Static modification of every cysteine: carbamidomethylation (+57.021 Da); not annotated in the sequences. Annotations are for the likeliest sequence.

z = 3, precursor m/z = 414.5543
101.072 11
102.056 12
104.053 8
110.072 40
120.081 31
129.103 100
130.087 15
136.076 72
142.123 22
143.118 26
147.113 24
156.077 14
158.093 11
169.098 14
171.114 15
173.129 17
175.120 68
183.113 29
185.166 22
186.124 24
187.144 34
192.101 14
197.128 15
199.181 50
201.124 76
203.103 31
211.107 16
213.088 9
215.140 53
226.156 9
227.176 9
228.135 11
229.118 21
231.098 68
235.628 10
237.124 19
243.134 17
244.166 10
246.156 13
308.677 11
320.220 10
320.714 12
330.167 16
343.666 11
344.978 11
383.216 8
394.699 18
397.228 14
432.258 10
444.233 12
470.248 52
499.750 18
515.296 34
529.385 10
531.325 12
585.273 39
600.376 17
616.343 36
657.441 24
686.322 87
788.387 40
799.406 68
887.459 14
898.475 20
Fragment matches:
686.322: y6
175.120: y1
799.406: y7
215.140: b2
470.248: y4
110.072: imm(H)
585.273: y5
187.144: a2
898.475: y8
330.167: internal TEV
197.128: b2-H2O
246.156: y2
102.056: imm(E)
158.093: y1-NH3
343.666: y6 2+
235.628: y4 2+
383.216: y3
Candidate: ITEVLTDSHAR [99%]
Mods: none
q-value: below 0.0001
Protein match: Uncharacterized protein (DPMN_011189, A0A9D4S1P3)
Measured neutral mass: 1240.641 Da
Stretches of unproven order: I1-T2
Apparently also in the isolation window: IIEVGDTPKDR (3+, m/z 414.89): b2 227.176, y4 515.296, y5 616.343, y7 788.387, y8 887.459

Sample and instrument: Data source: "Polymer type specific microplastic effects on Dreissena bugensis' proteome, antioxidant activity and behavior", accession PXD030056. Biological source: Dreissena rostriformis bugensis. Conditions of this sample: material: digestive gland. For digestion, trypsin was used. Instrument for these spectra: Q Exactive HF-X.